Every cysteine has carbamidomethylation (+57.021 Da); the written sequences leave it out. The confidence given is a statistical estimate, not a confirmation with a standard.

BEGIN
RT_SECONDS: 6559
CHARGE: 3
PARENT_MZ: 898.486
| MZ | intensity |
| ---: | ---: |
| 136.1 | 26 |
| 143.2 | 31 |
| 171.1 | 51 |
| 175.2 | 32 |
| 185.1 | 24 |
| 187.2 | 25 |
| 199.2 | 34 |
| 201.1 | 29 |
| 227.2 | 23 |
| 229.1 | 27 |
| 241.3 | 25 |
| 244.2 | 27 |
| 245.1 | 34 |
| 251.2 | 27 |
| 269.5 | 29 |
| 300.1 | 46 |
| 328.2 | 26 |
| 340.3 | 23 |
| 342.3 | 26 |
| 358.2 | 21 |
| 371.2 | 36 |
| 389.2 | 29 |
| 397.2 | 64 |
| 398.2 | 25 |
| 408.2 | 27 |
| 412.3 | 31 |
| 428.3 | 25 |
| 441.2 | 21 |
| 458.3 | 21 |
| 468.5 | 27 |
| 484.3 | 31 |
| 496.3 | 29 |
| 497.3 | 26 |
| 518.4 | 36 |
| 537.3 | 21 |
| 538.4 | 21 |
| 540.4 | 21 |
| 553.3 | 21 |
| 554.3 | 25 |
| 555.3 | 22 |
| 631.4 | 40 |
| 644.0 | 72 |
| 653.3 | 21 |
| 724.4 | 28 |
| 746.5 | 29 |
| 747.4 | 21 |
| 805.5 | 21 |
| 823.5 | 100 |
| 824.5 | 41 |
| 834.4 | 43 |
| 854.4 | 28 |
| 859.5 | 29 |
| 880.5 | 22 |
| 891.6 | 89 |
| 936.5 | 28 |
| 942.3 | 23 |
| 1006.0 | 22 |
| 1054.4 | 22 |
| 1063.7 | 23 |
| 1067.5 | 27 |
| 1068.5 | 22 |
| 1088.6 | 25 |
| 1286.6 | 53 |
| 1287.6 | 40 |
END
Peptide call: [Carbamyl]-LLQVGGNVLLLDEPTNDLDIETLR
Reliability: 75%
Observed mass: 2692.436 Da
Peak assignments:
ion	m/z
y1	175.2
y3	389.2
y4	518.4
y5	631.4
y6	746.5
y7	859.5
y9	1088.6
y11	1286.6
y11 2+	644.0
b5	554.3
b5-NH3	537.3
y11 M+1	1287.6

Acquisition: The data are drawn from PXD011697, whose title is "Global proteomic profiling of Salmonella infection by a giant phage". Sample conditions: organism: Salmonella enterica serovar Typhimurium; material: cells; medium: M9CA medium with glucose. Enzyme: trypsin. Tandem mass spectra were obtained on Orbitrap Fusion Lumos. Expect fragment mass errors of up to 0.5 m/z.